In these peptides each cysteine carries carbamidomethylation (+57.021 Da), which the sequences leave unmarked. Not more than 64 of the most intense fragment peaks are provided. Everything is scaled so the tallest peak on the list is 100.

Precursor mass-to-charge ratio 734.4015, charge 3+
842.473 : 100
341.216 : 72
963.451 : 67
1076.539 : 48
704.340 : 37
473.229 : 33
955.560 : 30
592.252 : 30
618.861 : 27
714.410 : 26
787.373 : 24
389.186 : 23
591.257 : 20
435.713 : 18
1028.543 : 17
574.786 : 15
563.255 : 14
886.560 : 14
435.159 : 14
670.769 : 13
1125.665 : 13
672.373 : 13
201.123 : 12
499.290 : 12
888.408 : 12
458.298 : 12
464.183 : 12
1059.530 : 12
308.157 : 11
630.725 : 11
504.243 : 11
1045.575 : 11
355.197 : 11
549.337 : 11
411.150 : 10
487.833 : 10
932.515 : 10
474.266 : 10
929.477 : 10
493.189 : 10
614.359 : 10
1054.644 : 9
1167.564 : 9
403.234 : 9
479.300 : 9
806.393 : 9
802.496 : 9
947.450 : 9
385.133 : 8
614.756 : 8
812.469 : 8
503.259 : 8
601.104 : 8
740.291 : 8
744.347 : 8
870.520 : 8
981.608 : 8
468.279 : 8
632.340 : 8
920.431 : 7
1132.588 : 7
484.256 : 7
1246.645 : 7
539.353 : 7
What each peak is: y8 (842.473) | y3 (341.216) | b10 (963.451) | b11 (1076.539) | b7 (704.340) | b10-H2O++ (473.229) | y9 (955.560) | b8-H2O (787.373) | b6 (591.257) | a6 (563.255) | b4 (435.159) | y11 (1125.665) | b9-H2O (888.408) | b11-NH3 (1059.530) | y21++ (1045.575) | y10 (1054.644) | b13 (1246.645)
Leading candidate: [Gln->pyro-Glu]-QHDAGVLTTGLAVLPGYAIPPK
Match confidence: highly likely, 90%
Could also be: none close
PTMs: cyclisation to pyroglutamate on the N-terminus
Molecular formula: C102H161N25O29
Theoretical neutral mass: 2200.1892 Da
Precursor error: -3.0 ppm
Matched intensity: 49%
Source protein: DBH-like monooxygenase protein 2 homolog isoform X3 (LOC113120505, A0A6P6RM33)
Position in protein: 320-341
Residues whose order the peaks leave open: H2-A4, G5-V6, T8-G10, P15-I19, P20-K22

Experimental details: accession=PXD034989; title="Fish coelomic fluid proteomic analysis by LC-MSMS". The proteins underwent trypsin digestion. Instrument used: timsTOF Pro.